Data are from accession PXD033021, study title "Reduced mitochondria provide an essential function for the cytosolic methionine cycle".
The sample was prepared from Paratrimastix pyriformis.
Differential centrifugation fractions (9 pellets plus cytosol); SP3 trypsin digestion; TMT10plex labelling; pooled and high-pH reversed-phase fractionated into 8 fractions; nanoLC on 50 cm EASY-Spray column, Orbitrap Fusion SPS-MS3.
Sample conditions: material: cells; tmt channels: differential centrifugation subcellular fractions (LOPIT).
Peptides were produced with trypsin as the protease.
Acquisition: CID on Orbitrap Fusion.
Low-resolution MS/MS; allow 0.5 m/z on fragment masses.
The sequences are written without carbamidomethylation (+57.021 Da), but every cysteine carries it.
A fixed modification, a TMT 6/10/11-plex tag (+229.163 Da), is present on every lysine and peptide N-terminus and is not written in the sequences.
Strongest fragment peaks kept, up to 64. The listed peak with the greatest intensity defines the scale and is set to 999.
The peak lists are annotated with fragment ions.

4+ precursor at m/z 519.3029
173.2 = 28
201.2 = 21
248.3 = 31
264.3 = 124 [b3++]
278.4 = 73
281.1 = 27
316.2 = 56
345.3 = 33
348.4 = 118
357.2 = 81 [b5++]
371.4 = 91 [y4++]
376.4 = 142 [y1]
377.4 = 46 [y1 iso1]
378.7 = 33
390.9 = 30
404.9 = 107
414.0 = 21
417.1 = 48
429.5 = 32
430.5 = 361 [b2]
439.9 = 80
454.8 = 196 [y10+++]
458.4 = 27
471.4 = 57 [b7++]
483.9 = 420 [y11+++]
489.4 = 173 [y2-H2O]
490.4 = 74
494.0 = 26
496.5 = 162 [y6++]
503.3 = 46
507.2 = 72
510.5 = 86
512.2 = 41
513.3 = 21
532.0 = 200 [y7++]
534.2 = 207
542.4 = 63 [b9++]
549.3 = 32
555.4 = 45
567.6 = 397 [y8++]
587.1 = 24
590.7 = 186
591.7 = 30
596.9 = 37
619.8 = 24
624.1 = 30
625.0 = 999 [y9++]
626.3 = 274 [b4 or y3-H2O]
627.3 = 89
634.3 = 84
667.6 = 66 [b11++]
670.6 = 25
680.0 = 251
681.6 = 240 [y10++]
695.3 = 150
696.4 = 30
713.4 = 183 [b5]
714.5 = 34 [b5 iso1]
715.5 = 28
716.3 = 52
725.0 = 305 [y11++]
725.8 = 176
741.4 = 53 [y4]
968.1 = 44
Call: TVPVSLDAALHPHMK - confident
Elemental formula: C88[13C]8H158N22[15N]2O24S; Share of listed intensity explained: 64%; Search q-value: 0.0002; From protein: ZZ-type domain-containing protein (PAPYR_6904, A0ABQ8UJT9); Order not fixed by the main ion series: T1-V2, L10-H11, P12-M14